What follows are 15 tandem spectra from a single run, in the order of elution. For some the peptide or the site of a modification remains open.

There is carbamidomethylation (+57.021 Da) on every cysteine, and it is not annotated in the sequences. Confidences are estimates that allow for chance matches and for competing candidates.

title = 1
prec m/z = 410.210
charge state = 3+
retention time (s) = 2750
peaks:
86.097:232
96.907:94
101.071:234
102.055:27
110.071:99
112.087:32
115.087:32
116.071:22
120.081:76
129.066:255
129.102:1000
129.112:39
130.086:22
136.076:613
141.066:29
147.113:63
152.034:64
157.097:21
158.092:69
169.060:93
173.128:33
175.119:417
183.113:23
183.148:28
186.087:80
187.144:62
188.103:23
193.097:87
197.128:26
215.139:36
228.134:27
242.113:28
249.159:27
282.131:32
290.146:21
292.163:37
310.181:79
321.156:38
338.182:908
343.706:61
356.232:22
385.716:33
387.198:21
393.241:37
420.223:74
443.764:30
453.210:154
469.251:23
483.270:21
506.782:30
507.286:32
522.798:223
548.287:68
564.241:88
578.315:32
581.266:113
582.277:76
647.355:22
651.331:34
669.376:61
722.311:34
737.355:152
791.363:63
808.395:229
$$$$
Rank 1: AGYKAGVQDYR with an M+1 precursor (0.99)
PTMs: none
Monoisotopic mass: 1226.6044 Da
Bond coverage: 8 of 10
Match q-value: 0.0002
Annotation:
- a2, 101.071
- imm. R-17, 112.087
- b2, 129.066
- internal-GV-28, 129.102
- imm. R, 129.112
- imm. Y, 136.076
- internal-GV, 157.097
- y1-17, 158.092
- y1, 175.119
- internal-VQ, 228.134
- y4-18(2+), 282.131
- internal-YK, 292.163
- y2-17, 321.156
- y2, 338.182
- b4, 420.223
- y3, 453.210
- b6, 548.287
- y4-17, 564.241
- y4, 581.266
- b7, 647.355
- y6, 737.355
- y7-17, 791.363
- y7, 808.395

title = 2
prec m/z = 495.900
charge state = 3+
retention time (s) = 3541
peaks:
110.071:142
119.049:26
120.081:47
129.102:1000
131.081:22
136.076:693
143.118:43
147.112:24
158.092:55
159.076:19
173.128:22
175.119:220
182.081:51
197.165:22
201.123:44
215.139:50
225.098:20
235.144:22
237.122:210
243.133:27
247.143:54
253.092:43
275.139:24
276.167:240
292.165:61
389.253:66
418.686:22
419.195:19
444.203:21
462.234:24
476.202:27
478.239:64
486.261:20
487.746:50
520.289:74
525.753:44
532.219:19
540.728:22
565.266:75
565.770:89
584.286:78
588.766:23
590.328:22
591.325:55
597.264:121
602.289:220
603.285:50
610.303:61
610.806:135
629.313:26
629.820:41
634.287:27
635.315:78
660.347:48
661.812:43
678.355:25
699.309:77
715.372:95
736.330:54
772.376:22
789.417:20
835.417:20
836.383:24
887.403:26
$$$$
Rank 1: YKIEDHDYM[Oxidation]VR with an M+1 precursor (0.99)
PTMs: oxidation on M9
Monoisotopic mass: 1483.6766 Da
Bond coverage: 7 of 10
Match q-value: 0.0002
Annotation:
- imm. H, 110.071
- imm. Y, 136.076
- y1-17, 158.092
- y1, 175.119
- b2-17, 275.139
- b2, 292.165
- y6(2+), 418.686
- y7-64(2+), 444.203
- y7(2+), 476.202
- y4-64, 520.289
- y8-17(2+), 532.219
- y8(2+), 540.728
- y9-64(2+), 565.266
- y9-64(2+) iso1, 565.770
- y4, 584.286
- y9(2+), 597.264
- y5-64, 635.315
- y5, 699.309
- y6-64, 772.376
- y6, 836.383
- y7-64, 887.403

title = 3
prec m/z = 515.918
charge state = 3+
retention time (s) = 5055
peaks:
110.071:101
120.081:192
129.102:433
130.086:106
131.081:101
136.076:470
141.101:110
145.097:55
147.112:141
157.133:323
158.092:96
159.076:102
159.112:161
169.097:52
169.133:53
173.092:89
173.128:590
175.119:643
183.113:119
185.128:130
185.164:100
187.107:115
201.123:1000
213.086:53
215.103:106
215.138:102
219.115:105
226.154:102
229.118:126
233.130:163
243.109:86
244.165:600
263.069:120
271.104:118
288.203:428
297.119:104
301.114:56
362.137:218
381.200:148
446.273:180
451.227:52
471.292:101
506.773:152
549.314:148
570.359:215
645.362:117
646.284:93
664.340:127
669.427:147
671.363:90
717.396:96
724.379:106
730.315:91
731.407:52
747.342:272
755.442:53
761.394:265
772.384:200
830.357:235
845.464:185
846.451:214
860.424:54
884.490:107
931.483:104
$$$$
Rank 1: GTTVYYITNNNER with an M+1 precursor (0.75) or another sequence or form (0.25)
Annotation:
- a2, 131.081
- imm. Y, 136.076
- y1-17, 158.092
- b2, 159.076
- y1, 175.119
- y5, 646.284
- y6-17, 730.315
- y6, 747.342
- y7, 860.424

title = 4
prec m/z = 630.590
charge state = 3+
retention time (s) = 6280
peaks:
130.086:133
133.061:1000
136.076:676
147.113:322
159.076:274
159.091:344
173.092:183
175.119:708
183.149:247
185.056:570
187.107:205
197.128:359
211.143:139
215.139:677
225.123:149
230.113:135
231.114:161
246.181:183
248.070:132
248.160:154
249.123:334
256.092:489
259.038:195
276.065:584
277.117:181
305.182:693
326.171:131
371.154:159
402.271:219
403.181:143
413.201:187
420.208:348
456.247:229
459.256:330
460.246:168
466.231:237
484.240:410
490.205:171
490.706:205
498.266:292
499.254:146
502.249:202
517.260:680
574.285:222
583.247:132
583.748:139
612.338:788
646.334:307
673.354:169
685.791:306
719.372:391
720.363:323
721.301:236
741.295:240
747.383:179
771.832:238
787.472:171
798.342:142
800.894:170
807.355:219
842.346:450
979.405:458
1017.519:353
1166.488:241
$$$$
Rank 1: DCATAGFWHTCQYDR with an M+2 precursor (0.90)
PTMs: only the fixed ones
Monoisotopic mass: 1886.7465 Da
Bond coverage: 6 of 14
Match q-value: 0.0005
Annotation:
- imm. Y, 136.076
- imm. W, 159.091
- y1, 175.119
- internal-TAG, 230.113
- a2, 248.070
- b2, 276.065
- y5(2+), 371.154
- y7(2+), 490.205
- y7(2+) iso1, 490.706
- y8(2+), 583.247
- y8(2+) iso1, 583.748
- y5, 741.295
- y13-17(2+), 798.342
- y6, 842.346
- y7, 979.405

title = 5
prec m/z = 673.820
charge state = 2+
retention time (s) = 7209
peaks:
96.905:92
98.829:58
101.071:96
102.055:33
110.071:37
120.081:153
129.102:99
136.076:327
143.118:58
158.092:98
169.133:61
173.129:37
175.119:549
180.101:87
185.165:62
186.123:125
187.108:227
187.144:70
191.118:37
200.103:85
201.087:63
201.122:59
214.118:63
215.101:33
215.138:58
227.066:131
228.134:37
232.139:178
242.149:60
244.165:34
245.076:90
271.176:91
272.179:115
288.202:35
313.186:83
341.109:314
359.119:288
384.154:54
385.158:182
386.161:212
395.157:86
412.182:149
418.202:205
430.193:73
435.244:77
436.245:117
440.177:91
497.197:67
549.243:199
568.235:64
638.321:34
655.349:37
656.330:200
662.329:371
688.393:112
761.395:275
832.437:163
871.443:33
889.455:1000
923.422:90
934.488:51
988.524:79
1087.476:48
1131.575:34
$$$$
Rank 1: EDNVGAVLMGEGR (0.99)
PTMs: none
Monoisotopic mass: 1345.6296 Da
Bond coverage: 10 of 12
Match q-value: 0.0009
Cleavage: one end was not made by the enzyme
Annotation:
- a1, 102.055
- y1-17, 158.092
- y1, 175.119
- internal-NV-28, 186.123
- internal-NV, 214.118
- b2-18, 227.066
- internal-VGA, 228.134
- y2, 232.139
- b2, 245.076
- b3-18, 341.109
- b3, 359.119
- y4, 418.202
- b4-18, 440.177
- b5-18, 497.197
- y5, 549.243
- b6-18, 568.235
- y6, 662.329
- y7, 761.395
- y8, 832.437
- y9-18, 871.443
- y9, 889.455
- y10, 988.524

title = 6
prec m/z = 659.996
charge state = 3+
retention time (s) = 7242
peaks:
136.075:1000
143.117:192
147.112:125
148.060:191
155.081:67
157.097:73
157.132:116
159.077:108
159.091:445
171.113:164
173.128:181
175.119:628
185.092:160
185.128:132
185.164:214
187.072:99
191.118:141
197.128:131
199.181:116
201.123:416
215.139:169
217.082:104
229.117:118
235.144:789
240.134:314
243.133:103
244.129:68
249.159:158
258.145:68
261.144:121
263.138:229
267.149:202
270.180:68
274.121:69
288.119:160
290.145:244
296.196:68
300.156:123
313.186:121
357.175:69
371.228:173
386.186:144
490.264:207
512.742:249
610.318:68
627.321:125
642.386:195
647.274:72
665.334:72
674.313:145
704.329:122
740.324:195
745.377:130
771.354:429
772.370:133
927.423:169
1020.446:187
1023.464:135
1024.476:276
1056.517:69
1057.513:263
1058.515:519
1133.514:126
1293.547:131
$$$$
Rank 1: EKLTVICLDDYHSLDR with an M+1 precursor (0.99)
PTMs: only the fixed ones
Monoisotopic mass: 1975.9673 Da
Bond coverage: 9 of 15
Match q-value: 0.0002
Annotation:
- imm. Y, 136.075
- y1, 175.119
- b2-18, 240.134
- b2, 258.145
- y2, 290.145
- b3, 371.228
- y4, 490.264
- y5, 627.321
- y10(2+), 647.274
- y6-18, 772.370
- y8, 1020.446
- y9, 1133.514
- y10, 1293.547

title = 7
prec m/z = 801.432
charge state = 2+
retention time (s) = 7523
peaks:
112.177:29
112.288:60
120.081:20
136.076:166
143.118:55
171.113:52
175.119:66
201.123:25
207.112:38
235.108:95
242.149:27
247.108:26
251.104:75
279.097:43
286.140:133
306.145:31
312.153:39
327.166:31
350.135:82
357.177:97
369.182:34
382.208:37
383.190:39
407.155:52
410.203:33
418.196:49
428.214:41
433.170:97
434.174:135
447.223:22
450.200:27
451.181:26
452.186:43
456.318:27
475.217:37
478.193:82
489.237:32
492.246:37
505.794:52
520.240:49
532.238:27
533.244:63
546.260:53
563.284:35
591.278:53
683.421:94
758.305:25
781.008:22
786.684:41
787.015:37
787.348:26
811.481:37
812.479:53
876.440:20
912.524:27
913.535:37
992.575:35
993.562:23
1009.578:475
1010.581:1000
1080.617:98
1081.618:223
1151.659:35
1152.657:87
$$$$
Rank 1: GLDYAAPTGAPVVAAAR with an M+2 precursor (0.99)
PTMs: none
Monoisotopic mass: 1598.8417 Da
Bond coverage: 9 of 16
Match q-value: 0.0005
Annotation:
- imm. Y, 136.076
- a2, 143.118
- b2, 171.113
- y1, 175.119
- internal-VAA, 242.149
- b3, 286.140
- internal-YAA, 306.145
- internal-APTG, 327.166
- internal-DYA, 350.135
- a5, 492.246
- b5, 520.240
- a6, 563.284
- b6, 591.278
- y7, 683.421
- y9, 811.481
- y9 iso1, 812.479
- y10, 912.524
- y10 iso1, 913.535
- y11, 1009.578
- y11 iso1, 1010.581
- y12, 1080.617
- y12 iso1, 1081.618
- y13, 1151.659
- y13 iso1, 1152.657

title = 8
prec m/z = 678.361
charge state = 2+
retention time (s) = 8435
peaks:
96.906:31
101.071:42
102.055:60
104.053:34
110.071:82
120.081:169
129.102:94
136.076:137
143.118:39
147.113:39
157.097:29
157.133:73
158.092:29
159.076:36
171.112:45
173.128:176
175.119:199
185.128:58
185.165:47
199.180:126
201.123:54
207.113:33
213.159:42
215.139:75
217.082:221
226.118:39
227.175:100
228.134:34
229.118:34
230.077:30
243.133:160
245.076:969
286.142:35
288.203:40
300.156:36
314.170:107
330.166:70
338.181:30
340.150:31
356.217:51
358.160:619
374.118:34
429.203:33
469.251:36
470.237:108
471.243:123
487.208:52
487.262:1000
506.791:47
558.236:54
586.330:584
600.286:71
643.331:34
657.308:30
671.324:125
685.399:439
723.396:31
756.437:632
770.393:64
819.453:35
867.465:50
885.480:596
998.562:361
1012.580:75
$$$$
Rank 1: unknown

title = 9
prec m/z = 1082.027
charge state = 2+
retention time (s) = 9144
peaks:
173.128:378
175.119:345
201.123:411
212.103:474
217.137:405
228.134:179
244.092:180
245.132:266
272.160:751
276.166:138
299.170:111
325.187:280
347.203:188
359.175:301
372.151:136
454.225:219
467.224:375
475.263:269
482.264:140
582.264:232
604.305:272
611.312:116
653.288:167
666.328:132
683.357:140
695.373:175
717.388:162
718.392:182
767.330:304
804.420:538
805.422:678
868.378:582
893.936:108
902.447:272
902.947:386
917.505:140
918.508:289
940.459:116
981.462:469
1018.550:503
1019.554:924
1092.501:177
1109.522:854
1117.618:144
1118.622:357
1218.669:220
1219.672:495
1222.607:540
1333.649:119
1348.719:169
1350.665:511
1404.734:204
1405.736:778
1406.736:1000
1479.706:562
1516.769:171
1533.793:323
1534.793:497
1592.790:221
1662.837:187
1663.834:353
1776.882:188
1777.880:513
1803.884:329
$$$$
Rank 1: MLNPNLEQIQLTNADYER with an M+1 precursor (0.99)
PTMs: none
Monoisotopic mass: 2161.0474 Da
Bond coverage: 13 of 17
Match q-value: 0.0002
Annotation:
- y1, 175.119
- a2, 217.137
- b2, 245.132
- internal-LNP, 325.187
- b3, 359.175
- y3, 467.224
- y5, 653.288
- b6-17, 666.328
- b6, 683.357
- internal-PNLEQI, 695.373
- y6, 767.330
- y7, 868.378
- y15-17(2+), 893.936
- y15(2+), 902.447
- y15(2+) iso1, 902.947
- b8, 940.459
- y8, 981.462
- y9-17, 1092.501
- y9, 1109.522
- y10, 1222.607
- y11, 1350.665
- y12, 1479.706
- y13, 1592.790
- y15, 1803.884

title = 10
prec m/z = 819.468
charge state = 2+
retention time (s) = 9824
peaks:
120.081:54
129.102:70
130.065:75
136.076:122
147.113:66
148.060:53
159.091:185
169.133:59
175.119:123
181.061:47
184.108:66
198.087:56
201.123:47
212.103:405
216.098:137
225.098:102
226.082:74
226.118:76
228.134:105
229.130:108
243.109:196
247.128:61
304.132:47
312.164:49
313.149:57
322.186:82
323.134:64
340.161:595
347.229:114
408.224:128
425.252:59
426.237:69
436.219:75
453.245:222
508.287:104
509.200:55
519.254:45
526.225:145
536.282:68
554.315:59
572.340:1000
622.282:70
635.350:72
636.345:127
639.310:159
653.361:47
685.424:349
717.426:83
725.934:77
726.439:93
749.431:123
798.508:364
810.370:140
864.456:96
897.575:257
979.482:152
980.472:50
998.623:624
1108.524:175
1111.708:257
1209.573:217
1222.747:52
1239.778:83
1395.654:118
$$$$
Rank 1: ADPNQLTVILPQSLK with an M+1 precursor (0.99)
PTMs: none
Monoisotopic mass: 1635.9196 Da
Bond coverage: 9 of 14
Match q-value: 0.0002
Annotation:
- y1-18, 129.102
- y1, 147.113
- internal-PN-28, 184.108
- internal-QS-18, 198.087
- internal-TV, 201.123
- internal-PN, 212.103
- internal-QS, 216.098
- internal-PQ, 226.118
- internal-NQ, 243.109
- internal-PQS, 313.149
- internal-PNQ, 340.161
- y3, 347.229
- internal-LPQS, 426.237
- internal-PNQL, 453.245
- b5-17, 509.200
- b5, 526.225
- y5, 572.340
- b6-17, 622.282
- b6, 639.310
- internal-PNQLTV, 653.361
- y6, 685.424
- y13-17(2+), 717.426
- y13(2+), 725.934
- y13(2+) iso1, 726.439
- y7, 798.508
- y8, 897.575
- y9, 998.623
- y10, 1111.708
- y11-17, 1222.747

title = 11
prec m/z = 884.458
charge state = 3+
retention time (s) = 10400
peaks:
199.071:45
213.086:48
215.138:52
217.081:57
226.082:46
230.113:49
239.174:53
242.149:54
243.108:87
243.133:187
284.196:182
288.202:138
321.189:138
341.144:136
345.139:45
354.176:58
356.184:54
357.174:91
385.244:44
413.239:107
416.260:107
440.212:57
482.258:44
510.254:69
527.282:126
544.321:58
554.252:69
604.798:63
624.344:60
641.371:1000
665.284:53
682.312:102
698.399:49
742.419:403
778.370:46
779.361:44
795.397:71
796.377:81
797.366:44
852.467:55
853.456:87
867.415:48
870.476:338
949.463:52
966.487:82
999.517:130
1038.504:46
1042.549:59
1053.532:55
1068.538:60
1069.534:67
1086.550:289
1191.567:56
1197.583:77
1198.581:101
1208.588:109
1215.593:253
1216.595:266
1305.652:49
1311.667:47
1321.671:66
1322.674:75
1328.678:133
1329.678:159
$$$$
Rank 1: GLLDNPEQVDQLLQSEQTPEQLR with an M+1 precursor (0.90)
PTMs: none
Monoisotopic mass: 2649.3246 Da
Bond coverage: 8 of 22
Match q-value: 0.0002
Annotation:
- b3, 284.196
- y2, 288.202
- internal-NPE, 341.144
- internal-QSE, 345.139
- internal-EQV, 357.174
- y3, 416.260
- internal-LDNP, 440.212
- y5-18, 624.344
- y7-18, 853.456
- b8, 867.415
- b9-17, 949.463
- b9, 966.487
- y18(2+), 1069.534
- b11-18, 1191.567
- y10-18, 1197.583
- y10-18 iso1, 1198.581
- y10, 1215.593
- y10 iso1, 1216.595
- y11, 1328.678
- y11 iso1, 1329.678

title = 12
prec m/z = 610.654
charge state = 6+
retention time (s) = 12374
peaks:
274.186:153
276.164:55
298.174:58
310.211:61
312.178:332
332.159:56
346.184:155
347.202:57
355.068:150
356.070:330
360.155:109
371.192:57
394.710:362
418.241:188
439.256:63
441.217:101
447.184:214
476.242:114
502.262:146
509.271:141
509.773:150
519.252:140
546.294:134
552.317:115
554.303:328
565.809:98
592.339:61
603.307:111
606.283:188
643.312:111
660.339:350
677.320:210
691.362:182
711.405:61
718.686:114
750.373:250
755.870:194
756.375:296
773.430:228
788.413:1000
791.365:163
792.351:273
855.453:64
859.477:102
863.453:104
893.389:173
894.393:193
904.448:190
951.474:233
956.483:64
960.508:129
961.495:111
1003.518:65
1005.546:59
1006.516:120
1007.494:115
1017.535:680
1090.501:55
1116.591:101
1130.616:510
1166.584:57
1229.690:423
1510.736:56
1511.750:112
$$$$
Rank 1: LLLDHPNVDIVYLGGQGSAGKPFSDIYPHLEHR with an M+1 precursor (0.90)
PTMs: none
Monoisotopic mass: 3656.8740 Da
Bond coverage: 11 of 32
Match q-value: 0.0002
Annotation:
- y2, 312.178
- internal-PFS, 332.159
- y5(2+), 346.184
- y6(2+), 394.710
- y3, 441.217
- internal-PFSD, 447.184
- y7(2+), 476.242
- b9(2+), 509.271
- b9(2+) iso1, 509.773
- y4, 554.303
- b10(2+), 565.809
- b5, 592.339
- y5, 691.362
- y12(2+), 755.870
- y12(2+) iso1, 756.375
- y6, 788.413
- y7, 951.474
- b9, 1017.535
- b10, 1130.616
- b11, 1229.690
- y12, 1510.736
- y12 iso1, 1511.750

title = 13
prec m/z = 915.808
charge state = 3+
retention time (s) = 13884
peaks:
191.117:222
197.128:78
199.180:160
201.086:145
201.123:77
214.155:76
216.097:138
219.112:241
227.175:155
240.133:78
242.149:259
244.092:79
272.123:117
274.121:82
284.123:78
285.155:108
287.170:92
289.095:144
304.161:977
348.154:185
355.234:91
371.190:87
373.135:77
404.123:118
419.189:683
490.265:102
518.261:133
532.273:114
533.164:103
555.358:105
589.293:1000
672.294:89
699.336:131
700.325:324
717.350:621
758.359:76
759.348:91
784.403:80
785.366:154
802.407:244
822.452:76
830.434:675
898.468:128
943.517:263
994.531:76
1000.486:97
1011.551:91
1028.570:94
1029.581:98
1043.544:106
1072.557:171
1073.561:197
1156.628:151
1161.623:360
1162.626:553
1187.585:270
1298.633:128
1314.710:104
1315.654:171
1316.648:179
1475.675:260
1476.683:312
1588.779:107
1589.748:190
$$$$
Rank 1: FAEAVGNILLQLCQDELLQGLDER with an M+1 precursor (0.99)
PTMs: only the fixed ones
Monoisotopic mass: 2743.3851 Da
Bond coverage: 17 of 23
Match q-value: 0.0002
Annotation:
- a2, 191.117
- internal-IL-28, 199.180
- internal-AE, 201.086
- internal-LQ-28, 214.155
- internal-QD-28, 216.097
- b2, 219.112
- internal-IL, 227.175
- internal-LQ, 242.149
- internal-QD, 244.092
- internal-AEA, 272.123
- internal-LC, 274.121
- internal-GNI, 285.155
- internal-CQ, 289.095
- y2, 304.161
- b3, 348.154
- internal-LLQ, 355.234
- internal-AEAV, 371.190
- internal-QDE, 373.135
- internal-CQD, 404.123
- b4, 419.189
- a5, 490.265
- b5, 518.261
- y4, 532.273
- internal-CQDE, 533.164
- y5, 589.293
- b7-17, 672.294
- y6-18, 699.336
- y6-17, 700.325
- y6, 717.350
- b8-18, 784.403
- b8, 802.407
- y7, 830.434
- b9-17, 898.468
- y8, 943.517
- b10-17, 1011.551
- b10, 1028.570
- b10 iso1, 1029.581
- y9, 1072.557
- y9 iso1, 1073.561
- b11, 1156.628
- y10, 1187.585
- y11, 1315.654
- y11 iso1, 1316.648
- y12, 1475.675
- y12 iso1, 1476.683

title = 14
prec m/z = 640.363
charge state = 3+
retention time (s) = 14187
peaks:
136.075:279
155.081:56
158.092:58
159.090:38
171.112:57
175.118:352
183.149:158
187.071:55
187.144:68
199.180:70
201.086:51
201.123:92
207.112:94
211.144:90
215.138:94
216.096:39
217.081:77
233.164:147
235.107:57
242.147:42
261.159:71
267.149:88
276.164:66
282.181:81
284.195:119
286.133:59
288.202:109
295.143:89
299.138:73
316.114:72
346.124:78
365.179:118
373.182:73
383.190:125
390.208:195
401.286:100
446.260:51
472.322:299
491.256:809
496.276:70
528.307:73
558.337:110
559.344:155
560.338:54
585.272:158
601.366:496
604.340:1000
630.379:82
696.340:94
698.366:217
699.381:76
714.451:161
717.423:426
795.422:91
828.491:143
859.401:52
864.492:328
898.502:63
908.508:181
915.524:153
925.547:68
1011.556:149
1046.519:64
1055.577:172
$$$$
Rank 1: unassigned

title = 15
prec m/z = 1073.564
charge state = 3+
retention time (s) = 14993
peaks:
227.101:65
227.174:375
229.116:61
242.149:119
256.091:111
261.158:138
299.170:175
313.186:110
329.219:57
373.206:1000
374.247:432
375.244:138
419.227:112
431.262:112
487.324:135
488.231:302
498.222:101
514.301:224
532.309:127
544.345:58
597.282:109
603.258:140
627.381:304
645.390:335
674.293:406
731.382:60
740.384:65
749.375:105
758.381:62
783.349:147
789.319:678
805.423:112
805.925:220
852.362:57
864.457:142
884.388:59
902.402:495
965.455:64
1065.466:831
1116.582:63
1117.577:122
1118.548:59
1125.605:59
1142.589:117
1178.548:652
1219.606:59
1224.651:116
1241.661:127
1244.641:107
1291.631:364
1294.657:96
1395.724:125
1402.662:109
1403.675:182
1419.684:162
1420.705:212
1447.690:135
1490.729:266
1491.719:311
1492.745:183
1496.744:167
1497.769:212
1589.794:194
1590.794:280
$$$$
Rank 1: IIFLGTPVDDAVADSIVAQLLYLDADDPEK with an M+2 precursor (0.99)
PTMs: none
Monoisotopic mass: 3215.6489 Da
Bond coverage: 17 of 29
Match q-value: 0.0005
Annotation:
- internal-PE, 227.101
- b2, 227.174
- internal-LD, 229.116
- internal-QL, 242.149
- internal-IF, 261.158
- internal-VAQ, 299.170
- internal-AQL, 313.186
- y3, 373.206
- internal-FLGT, 419.227
- internal-IFLG, 431.262
- b4, 487.324
- y4, 488.231
- b5, 544.345
- internal-PVDDAV, 597.282
- y5, 603.258
- b6-18, 627.381
- b6, 645.390
- y6, 674.293
- y7, 789.319
- y8-18, 884.388
- y8, 902.402
- y9, 1065.466
- y10, 1178.548
- b12, 1241.661
- y11, 1291.631
- y12-17, 1402.662
- y12-17 iso1, 1403.675
- y12, 1419.684
- y13, 1490.729
- b15-18, 1496.744
- y14, 1589.794
- y14 iso1, 1590.794

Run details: Sample details: organism: cyanobacterial consortium (Candidatus Phormidium alkaliphilum with heterotrophic bacteria); material: cell pellet; treatment: 13C-bicarbonate (2% 13C); setting: stirred photobioreactor, 16:8 h light:dark. Protein digestion was performed with trypsin. For these measurements the instrument was Q Exactive and fragmentation was done by HCD.